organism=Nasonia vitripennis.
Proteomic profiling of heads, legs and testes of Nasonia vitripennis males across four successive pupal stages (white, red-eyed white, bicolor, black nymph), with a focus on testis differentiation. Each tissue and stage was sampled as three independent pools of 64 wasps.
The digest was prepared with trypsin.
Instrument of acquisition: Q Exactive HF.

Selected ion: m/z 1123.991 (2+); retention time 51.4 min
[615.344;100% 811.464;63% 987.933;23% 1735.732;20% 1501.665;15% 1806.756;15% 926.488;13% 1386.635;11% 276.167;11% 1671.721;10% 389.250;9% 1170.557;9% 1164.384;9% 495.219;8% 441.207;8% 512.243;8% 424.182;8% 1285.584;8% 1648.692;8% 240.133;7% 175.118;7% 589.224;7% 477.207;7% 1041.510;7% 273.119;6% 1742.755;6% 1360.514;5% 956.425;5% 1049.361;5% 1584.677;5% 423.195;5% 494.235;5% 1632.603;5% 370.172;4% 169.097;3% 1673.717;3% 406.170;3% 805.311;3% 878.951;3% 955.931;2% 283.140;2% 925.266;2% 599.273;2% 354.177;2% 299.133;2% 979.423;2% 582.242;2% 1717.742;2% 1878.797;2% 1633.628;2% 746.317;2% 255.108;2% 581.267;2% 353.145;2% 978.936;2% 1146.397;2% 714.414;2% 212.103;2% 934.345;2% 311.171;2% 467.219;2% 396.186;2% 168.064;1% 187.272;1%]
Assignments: 175.118: y1 +R, 276.167: y2 +T, 389.250: y3 +I, 615.344: y5 +PE, 714.414: y6 +V, 811.464: y7 +P, 926.488: y8 +D, 1041.510: y9 +D, 1170.557: y10 +E, 1285.584: y11 +D, 1386.635: y12 +T, 1501.665: y13 +D, 1648.692: y14 +M(+15.99), 1735.732: y15 +S, 1806.756: y16 +A, 987.933: y18++ +PA, 273.119: b3 +ASN, 370.172: b4 +P, 441.207: b5 +A, 512.243: b6 +A, 599.273: b7 +S, 746.317: b8 +M(+15.99), 1632.603: b16, 1671.721: y15-CH4SO, 1717.742: y15-H2O, 1742.755: y16-CH4SO, 955.931: y18-CH4SO++, 978.936: y18-H2O++, 979.423: y18-NH3++, 255.108: b3-H2O, 353.145: b4-NH3, 423.195: b5-H2O, 424.182: b5-NH3, 494.235: b6-H2O, 495.219: b6-NH3, 581.267: b7-H2O, 582.242: b7-NH3, 169.097: internal-PA, 212.103: internal-NP, 240.133: internal-PAA, 283.140: internal-NPA, 299.133: internal-SNP, 354.177: internal-NPAA, 589.224: internal-PAASM(+15.99)D, 956.425: y18-CH4SO++ isotope
Peptide call: ASNPAASM(+15.99)DTDEDDPVPEITR, probability 99%
Theoretical neutral mass: 2245.9645 Da; Share of listed intensity explained: 88%; Cleavages seen: 17 of 20; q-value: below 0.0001; Source protein: vesicle-fusing ATPase (A0A7M7G6V3); Observed mass: 2245.967 Da; Residues whose order the peaks leave open: A1-N3, P17-E18